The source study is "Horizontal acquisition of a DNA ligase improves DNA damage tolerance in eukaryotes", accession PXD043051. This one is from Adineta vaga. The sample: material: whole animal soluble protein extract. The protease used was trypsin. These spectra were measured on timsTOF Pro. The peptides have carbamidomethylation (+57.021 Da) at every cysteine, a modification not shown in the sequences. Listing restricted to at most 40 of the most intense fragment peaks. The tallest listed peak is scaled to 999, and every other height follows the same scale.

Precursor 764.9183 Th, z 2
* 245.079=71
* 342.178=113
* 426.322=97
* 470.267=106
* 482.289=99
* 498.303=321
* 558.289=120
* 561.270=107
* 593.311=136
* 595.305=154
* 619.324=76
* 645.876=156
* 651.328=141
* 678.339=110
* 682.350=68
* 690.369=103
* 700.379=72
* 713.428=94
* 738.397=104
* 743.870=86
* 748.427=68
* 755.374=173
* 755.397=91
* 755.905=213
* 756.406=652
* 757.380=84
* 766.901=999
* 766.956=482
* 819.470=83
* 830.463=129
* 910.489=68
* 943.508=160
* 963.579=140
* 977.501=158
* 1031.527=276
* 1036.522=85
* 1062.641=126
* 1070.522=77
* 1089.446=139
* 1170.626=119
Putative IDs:
1. RLIDSMLNINPSR (0.90)
Error: +1.9 ppm; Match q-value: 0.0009; Measured neutral mass: 1527.822 Da
Ions assigned:
342.18 y3-NH3
498.30 b4
700.38 y6
755.91 parent-H2O 2+
756.41 parent-NH3 2+
943.51 b8
1031.53 y9
1170.63 b10